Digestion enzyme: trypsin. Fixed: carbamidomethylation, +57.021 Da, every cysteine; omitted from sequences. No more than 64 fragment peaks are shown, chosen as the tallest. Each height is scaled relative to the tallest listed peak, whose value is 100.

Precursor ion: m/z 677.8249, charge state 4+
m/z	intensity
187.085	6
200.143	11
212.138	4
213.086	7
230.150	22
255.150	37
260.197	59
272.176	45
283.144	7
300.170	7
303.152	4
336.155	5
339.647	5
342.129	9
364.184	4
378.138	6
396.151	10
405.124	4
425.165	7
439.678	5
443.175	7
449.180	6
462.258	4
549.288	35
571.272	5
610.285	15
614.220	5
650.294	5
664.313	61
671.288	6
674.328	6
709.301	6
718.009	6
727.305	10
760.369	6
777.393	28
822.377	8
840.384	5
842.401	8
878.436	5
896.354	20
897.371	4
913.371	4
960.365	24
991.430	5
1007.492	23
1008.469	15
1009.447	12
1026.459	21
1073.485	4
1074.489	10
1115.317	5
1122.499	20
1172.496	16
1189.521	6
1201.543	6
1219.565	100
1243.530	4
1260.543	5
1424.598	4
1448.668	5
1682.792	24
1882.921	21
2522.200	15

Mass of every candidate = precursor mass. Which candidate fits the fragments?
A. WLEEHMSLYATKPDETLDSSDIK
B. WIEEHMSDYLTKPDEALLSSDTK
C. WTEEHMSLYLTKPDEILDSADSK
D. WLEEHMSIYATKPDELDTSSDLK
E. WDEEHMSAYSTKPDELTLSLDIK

WLEEHMSLYATKPDETLDSSDIK (A). b and y ion matches: 19 for A, 5 for B, 2 for C, 17 for D and 2 for E.

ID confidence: 99%
Annotation: 1219.565 (y11), 664.313 (y6), 260.197 (y2), 272.176 (a2), 549.288 (y5), 777.393 (y7), 1682.792 (y15), 1007.492 (y9), 230.150 (TK internal), 1882.921 (y17), 1026.459 (b8), 1122.499 (y10), 2522.200 (y22), 1008.469 (b8-H2O), 610.285 (y11²⁺), 396.151 (EEH internal), 342.129 (PDE internal), 842.401 (b14-H2O²⁺), 300.170 (b2), 443.175 (PDET internal), 213.086 (PD internal), 1189.521 (b9), 1201.543 (y11-H2O), 671.288 (PDETLD internal), 378.138 (EEH-H2O internal), 674.328 (y12²⁺), 760.369 (y14²⁺), 878.436 (y8), 1260.543 (b10), 336.155 (YAT internal), 405.124 (DSSD internal), 364.184 (SLY internal), 913.371 (b7), 462.258 (y4), 212.138 (TK-H2O internal)